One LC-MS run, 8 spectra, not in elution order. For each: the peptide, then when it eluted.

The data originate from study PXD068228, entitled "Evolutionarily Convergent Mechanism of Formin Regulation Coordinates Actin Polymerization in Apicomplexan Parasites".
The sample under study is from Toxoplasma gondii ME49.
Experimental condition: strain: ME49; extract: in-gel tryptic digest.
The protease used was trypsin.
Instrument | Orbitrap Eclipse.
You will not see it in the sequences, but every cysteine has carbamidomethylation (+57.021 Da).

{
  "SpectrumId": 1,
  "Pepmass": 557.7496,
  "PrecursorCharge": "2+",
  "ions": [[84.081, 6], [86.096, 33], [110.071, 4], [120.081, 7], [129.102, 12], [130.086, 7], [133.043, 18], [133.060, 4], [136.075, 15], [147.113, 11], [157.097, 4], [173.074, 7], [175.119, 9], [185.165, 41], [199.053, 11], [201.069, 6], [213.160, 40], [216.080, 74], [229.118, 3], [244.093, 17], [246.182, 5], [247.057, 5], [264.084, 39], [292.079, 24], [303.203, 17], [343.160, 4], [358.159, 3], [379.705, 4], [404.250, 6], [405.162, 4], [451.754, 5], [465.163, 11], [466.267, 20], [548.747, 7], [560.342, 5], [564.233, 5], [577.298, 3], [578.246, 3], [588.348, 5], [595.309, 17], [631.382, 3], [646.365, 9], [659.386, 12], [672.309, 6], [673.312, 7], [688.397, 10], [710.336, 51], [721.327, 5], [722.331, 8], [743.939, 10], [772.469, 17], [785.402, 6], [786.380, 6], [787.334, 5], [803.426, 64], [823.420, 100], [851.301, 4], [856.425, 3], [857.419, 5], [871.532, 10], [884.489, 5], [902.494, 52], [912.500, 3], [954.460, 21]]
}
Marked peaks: 147.113 y1+ +K | 246.182 y2+ +V | 303.203 y3+ +G | 466.267 y4+ +Y | 595.309 y5+ +E | 710.336 y6+ +D | 823.420 y7+ +I | 954.460 y8+ +M | 292.079 b2+ +CM | 405.162 b3+ +I | 129.102 y1-H2O+ | 130.086 y1-NH3+ | 577.298 y5-H2O+ | 851.301 b7-H2O+ | 133.043 a1+ | 264.084 a2+ | 548.747 precursor-H2O++ | 157.097 internal GV | 229.118 internal ID | 358.159 internal IDE | 465.163 internal DEYG | 84.081 imm K-NH3 | 86.096 imm L/I | 136.075 imm Y
Possible peptides:
#1 CMIDEYGVK: secure, 99%
Retention time: 44.8 min

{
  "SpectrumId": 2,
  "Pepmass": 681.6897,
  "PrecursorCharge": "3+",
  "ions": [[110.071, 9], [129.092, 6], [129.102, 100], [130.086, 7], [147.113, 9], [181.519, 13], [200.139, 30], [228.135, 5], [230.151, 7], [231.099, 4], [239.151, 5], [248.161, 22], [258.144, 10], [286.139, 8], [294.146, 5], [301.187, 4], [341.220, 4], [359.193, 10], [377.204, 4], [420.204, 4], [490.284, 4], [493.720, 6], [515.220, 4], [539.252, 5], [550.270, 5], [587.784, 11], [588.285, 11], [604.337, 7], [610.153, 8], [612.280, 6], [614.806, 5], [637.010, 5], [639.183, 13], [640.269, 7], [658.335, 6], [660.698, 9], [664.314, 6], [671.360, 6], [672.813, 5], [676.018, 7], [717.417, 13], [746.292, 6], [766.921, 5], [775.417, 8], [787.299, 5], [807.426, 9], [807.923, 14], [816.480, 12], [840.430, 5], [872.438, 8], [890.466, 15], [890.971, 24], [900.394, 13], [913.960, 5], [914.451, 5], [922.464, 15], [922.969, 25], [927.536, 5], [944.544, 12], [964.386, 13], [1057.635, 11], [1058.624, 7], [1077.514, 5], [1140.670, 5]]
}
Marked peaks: 147.113 y1+ +K | 248.161 y2+ +T | 377.204 y3+ +E | 490.284 y4+ +L | 604.337 y5+ +N | 717.417 y6+ +L | 816.480 y7+ +V | 944.544 y8+ +Q | 1057.635 y9+ +I | 671.360 y11++ +HM[Oxidation] | 807.426 y15++ | 922.464 y17++ +TE | 200.139 b2+ +AK | 301.187 b3+ +T | 420.204 b9++ | 493.720 b10++ +M[Oxidation] | 550.270 b11++ +I | 129.102 y1-H2O+ | 130.086 y1-NH3+ | 230.151 y2-H2O+ | 359.193 y3-H2O+ | 1140.670 y10-CH4SO+ | 775.417 y15-CH4SO++ | 890.466 y17-CH4SO++ | 913.960 y17-NH3++ | 676.018 precursor-NH3+++ | 341.220 internal IQV | 110.071 imm H | 807.923 y15++ iso1 | 890.971 y17-CH4SO++ iso1 | 922.969 y17++ iso1
Possible peptides:
#1 AKTEGSAGHM[Oxidation]IQVLNLETK: secure, 99%
Retention time: 39.8 min

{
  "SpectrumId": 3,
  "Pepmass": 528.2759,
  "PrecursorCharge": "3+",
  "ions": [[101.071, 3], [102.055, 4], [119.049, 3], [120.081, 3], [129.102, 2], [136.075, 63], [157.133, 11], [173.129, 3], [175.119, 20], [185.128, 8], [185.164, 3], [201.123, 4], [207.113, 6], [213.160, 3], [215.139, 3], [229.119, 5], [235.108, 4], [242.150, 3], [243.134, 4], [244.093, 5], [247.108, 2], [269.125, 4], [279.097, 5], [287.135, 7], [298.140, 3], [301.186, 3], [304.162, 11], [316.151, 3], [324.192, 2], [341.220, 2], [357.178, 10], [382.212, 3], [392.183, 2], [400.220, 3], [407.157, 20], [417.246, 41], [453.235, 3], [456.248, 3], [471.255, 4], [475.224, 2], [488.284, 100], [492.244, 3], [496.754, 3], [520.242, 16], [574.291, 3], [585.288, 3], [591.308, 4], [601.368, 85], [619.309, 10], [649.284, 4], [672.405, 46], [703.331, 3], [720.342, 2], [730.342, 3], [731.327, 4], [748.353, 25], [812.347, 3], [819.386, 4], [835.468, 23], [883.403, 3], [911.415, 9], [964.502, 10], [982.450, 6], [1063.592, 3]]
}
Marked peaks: 175.119 y1+ +R | 304.162 y2+ +E | 417.246 y3+ +L | 488.284 y4+ +A | 601.368 y5+ +L | 301.186 y5++ | 672.405 y6+ +A | 835.468 y7+ +Y | 964.502 y8+ +E | 279.097 b2+ +YD | 407.157 b3+ +Q | 520.242 b4+ +L | 619.309 b5+ +V | 748.353 b6+ +E | 911.415 b7+ +Y | 982.450 b8+ +A | 287.135 y2-NH3+ | 400.220 y3-NH3+ | 471.255 y4-NH3+ | 730.342 b6-H2O+ | 731.327 b6-NH3+ | 492.244 a4+ | 157.133 internal AL-CO | 185.128 internal AL | 185.164 internal LV-CO | 201.123 internal VE-CO | 207.113 internal YA-CO | 213.160 internal LV | 215.139 internal LE-CO | 229.119 internal VE | 235.108 internal YA | 242.150 internal QL | 243.134 internal LE | 244.093 internal DQ | 341.220 internal QLV | 357.178 internal DQL | 392.183 internal VEY | 456.248 internal DQLV | 101.071 imm Q | 102.055 imm E | 136.075 imm Y
Possible peptides:
#1 YDQLVEYALALER: secure, 99%
Retention time: 97.2 min

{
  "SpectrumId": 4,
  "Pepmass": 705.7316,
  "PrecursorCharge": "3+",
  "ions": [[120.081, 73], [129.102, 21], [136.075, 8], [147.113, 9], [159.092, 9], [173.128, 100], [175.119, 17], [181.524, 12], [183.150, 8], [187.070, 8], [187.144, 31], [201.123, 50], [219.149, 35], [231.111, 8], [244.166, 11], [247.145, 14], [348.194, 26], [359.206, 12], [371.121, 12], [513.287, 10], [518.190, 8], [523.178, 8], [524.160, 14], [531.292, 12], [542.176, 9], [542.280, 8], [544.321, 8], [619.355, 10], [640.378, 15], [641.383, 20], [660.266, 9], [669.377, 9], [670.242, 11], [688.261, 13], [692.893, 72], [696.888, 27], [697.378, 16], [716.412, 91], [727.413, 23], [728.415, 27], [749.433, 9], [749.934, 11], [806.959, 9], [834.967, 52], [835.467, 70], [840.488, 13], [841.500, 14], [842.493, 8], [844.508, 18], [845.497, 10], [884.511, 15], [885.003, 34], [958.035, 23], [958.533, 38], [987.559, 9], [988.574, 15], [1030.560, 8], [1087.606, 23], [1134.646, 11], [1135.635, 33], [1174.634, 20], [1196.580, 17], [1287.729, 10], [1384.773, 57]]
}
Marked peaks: 175.119 y1+ +R | 619.355 y5+ | 716.412 y6+ +P | 844.508 y7+ +K | 1087.606 y9+ +GW | 1174.634 y10+ +S | 1287.729 y11+ +L | 1384.773 y12+ +P | 692.893 y12++ | 749.433 y13++ +L | 834.967 y15++ +GN | 884.511 y16++ +V | 958.035 y17++ +F | 201.123 b2+ +TV | 348.194 b3+ +F | 173.128 a2+ | 219.149 internal VF-CO | 247.145 internal VF | 669.377 internal PLSGWK | 120.081 imm F | 136.075 imm Y | 159.092 imm W | 749.934 y13++ iso1 | 835.467 y15++ iso1 | 958.533 y17++ iso1
Possible peptides:
#1 TVFVGNLPLSGWKPPALYR: secure, 99%
Retention time: 96.5 min

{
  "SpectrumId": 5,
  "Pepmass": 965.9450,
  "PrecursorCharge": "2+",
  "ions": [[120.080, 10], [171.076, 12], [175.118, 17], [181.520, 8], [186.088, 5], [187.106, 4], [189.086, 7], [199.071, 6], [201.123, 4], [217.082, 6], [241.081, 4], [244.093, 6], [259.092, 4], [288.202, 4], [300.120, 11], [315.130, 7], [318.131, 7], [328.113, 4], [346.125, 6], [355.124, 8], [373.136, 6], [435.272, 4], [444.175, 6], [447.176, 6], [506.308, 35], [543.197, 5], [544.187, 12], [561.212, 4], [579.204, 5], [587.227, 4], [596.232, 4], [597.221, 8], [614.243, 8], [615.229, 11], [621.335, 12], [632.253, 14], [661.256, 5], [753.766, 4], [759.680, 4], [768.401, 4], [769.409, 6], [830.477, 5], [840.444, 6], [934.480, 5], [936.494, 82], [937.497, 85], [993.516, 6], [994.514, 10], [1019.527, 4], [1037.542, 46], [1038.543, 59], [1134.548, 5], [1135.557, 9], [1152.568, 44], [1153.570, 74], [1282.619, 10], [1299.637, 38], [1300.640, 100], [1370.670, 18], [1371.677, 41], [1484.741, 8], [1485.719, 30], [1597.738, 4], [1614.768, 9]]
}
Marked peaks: 175.118 y1+ +R | 288.202 y2+ +L | 435.272 y3+ +F | 506.308 y4+ +A | 621.335 y5+ +D | 768.401 y6+ +F | 936.494 y8+ +PA | 1037.542 y9+ +T | 1152.568 y10+ +D | 1299.637 y11+ +F | 1370.670 y12+ +A | 1484.741 y13+ +N | 189.086 b2+ +TS | 318.131 b3+ +E | 447.176 b4+ +E | 561.212 b5+ +N | 632.253 b6+ +A | 1019.527 y9-H2O+ | 1134.548 y10-H2O+ | 1135.557 y10-NH3+ | 1282.619 y11-NH3+ | 171.076 b2-H2O+ | 300.120 b3-H2O+ | 543.197 b5-H2O+ | 544.187 b5-NH3+ | 614.243 b6-H2O+ | 615.229 b6-NH3+ | 186.088 internal NA | 199.071 internal SE-H2O | 217.082 internal SE | 241.081 internal EE-H2O | 244.093 internal EN | 259.092 internal EE | 315.130 internal ENA | 328.113 internal SEE-H2O | 346.125 internal SEE | 355.124 internal EEN-H2O | 373.136 internal EEN | 444.175 internal EENA | 120.080 imm F | 937.497 y8+ iso1 | 1038.543 y9+ iso1
Possible peptides:
#1 TSEENAFDTPAFDAFLR: secure, 99%
Retention time: 98.0 min

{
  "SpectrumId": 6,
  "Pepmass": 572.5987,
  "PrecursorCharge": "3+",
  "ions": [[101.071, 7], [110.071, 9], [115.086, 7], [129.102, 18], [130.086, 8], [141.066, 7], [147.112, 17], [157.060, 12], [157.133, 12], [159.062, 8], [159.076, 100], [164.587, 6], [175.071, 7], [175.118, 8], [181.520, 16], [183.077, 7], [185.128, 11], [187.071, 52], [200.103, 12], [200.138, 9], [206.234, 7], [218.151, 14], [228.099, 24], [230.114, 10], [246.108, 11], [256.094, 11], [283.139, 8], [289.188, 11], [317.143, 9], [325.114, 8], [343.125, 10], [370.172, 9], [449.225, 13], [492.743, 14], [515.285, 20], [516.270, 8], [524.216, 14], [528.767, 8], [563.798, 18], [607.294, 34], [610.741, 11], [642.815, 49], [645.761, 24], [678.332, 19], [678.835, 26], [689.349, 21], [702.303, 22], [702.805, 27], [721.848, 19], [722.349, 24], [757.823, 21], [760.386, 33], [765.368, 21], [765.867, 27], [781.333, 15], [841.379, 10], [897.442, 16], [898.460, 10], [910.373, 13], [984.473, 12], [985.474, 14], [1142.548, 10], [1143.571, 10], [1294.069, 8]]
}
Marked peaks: 147.112 y1+ +K | 218.151 y2+ +A | 289.188 y3+ +A | 515.285 y5+ +PE | 689.349 y7+ +SS | 760.386 y8+ +A | 897.442 y9+ +H | 449.225 y9++ | 984.473 y10+ +S | 492.743 y10++ | 1142.548 y12+ +SA | 607.294 y13++ +A | 642.815 y14++ +A | 678.332 y15++ +A | 721.848 y16++ +S | 765.368 y17++ +S | 187.071 b2+ +DA | 129.102 y1-H2O+ | 130.086 y1-NH3+ | 200.138 y2-H2O+ | 256.094 b3-H2O+ | 343.125 b4-H2O+ | 159.076 a2+ | 246.108 a3+ | 157.060 internal SS-H2O | 175.071 internal SS | 230.114 internal SAA | 110.071 imm H | 678.835 y15++ iso1 | 722.349 y16++ iso1 | 765.867 y17++ iso1 | 985.474 y10+ iso1
Possible peptides:
#1 DASSAAASASHASSPEAAK: secure, 99%
Retention time: 15.9 min

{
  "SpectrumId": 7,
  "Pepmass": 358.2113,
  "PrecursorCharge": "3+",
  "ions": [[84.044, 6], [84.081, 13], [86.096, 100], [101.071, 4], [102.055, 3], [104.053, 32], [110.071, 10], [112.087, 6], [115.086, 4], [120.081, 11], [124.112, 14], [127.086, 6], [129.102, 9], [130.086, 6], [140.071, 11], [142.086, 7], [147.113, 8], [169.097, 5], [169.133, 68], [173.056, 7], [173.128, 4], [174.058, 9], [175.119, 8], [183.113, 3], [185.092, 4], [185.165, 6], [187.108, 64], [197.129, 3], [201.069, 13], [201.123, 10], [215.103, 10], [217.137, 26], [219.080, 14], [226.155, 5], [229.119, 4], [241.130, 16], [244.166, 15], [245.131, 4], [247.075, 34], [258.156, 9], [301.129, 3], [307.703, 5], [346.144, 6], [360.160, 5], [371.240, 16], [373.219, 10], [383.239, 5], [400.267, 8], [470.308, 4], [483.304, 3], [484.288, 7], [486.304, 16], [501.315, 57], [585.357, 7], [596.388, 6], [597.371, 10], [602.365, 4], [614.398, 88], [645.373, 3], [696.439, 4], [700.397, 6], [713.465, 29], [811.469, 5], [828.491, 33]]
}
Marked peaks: 147.113 y1+ +K | 244.166 y2+ +P | 400.267 y3+ +R | 501.315 y4+ +T | 614.398 y5+ +L | 307.703 y5++ | 713.465 y6+ +V | 828.491 y7+ +D | 245.131 b2+ +LM | 360.160 b3+ +D | 129.102 y1-H2O+ | 130.086 y1-NH3+ | 226.155 y2-H2O+ | 383.239 y3-NH3+ | 483.304 y4-H2O+ | 484.288 y4-NH3+ | 596.388 y5-H2O+ | 597.371 y5-NH3+ | 696.439 y6-NH3+ | 811.469 y7-NH3+ | 217.137 a2+ | 187.108 internal DV-CO | 215.103 internal DV | 219.080 internal MD-CO | 247.075 internal MD | 258.156 internal TR | 346.144 internal MDV | 371.240 internal LTR | 470.308 internal VLTR | 84.081 imm K-NH3 | 86.096 imm L/I | 104.053 imm M | 112.087 imm R-NH3
Possible peptides:
#1 LMDVLTRPK: secure, 99%
Retention time: 38.0 min

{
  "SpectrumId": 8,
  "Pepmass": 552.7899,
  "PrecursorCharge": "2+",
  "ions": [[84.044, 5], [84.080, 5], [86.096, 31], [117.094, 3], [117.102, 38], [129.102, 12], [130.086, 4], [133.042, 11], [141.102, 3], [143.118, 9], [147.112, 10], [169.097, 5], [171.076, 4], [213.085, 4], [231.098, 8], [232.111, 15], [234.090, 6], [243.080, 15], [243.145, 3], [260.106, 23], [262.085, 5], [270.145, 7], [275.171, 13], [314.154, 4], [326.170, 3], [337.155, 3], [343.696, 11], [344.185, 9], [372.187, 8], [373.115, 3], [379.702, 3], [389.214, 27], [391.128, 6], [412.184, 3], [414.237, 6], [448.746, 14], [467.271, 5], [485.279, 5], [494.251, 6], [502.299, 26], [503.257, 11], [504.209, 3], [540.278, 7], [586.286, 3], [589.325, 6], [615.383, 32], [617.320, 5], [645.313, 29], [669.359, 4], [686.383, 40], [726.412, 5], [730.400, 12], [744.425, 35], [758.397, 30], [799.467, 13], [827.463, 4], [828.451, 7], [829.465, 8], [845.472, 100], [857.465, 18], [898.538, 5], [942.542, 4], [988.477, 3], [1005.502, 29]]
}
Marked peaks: 147.112 y1+ +K | 275.171 y3+ +GA | 389.214 y4+ +N | 502.299 y5+ +I | 615.383 y6+ +L | 744.425 y7+ +E | 845.472 y8+ +T | 1005.502 y9+ +C | 503.257 y9++ | 260.106 b2+ +VC | 129.102 y1-H2O+ | 130.086 y1-NH3+ | 372.187 y4-NH3+ | 726.412 y7-H2O+ | 827.463 y8-H2O+ | 828.451 y8-NH3+ | 414.237 y8-H2O++ | 988.477 y9-NH3+ | 494.251 y9-H2O++ | 232.111 a2+ | 213.085 internal TE-H2O | 231.098 internal TE | 234.090 internal CT-CO | 262.085 internal CT | 373.115 internal CTE-H2O | 391.128 internal CTE | 504.209 internal CTEL | 84.044 imm E-H2O | 84.080 imm K-NH3 | 86.096 imm L/I | 133.042 imm C(cam)
Possible peptides:
#1 VCTELINGAK: secure, 99%
Retention time: 31.7 min